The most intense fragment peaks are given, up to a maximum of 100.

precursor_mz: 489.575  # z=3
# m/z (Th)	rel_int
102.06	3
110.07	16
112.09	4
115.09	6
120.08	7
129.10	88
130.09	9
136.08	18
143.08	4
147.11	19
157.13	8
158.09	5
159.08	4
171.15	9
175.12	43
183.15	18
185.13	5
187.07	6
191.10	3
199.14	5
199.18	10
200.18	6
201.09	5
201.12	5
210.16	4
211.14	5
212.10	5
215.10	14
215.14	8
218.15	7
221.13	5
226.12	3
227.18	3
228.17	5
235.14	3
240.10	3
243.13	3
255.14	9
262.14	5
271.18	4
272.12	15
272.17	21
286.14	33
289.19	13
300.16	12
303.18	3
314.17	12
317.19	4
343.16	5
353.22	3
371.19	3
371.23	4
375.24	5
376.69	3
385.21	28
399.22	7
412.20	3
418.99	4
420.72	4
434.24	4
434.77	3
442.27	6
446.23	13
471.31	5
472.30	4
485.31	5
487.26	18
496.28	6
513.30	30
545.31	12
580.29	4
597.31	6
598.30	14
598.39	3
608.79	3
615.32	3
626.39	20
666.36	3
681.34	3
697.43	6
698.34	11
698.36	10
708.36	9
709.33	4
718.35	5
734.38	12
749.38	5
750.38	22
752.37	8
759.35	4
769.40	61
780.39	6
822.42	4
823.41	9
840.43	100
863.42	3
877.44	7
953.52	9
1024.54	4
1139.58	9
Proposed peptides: {"TKDGEEVYVEAAR": "90%"}
Mods: none; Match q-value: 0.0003; Protein match: Choline oxidase (codA, A0ABY3YZV9); Organism: Streptomyces rimosus; Stretches of unproven order: T1-V7
Annotation: 102.06 imm. E | 112.09 imm. R-NH3 | 136.08 imm. Y | 158.09 y1-NH3 | 175.12 y1 | 317.19 y3 | 446.23 y4 | 545.31 y5 | 708.36 y6 | 759.35 b7

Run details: The sample originates from Streptomyces rimosus subsp. rimosus. Sample details: material: cells. Enzyme: trypsin. Acquired on Q Exactive HF. Fragments with a clear isotope pattern were recalculated as singly charged ions.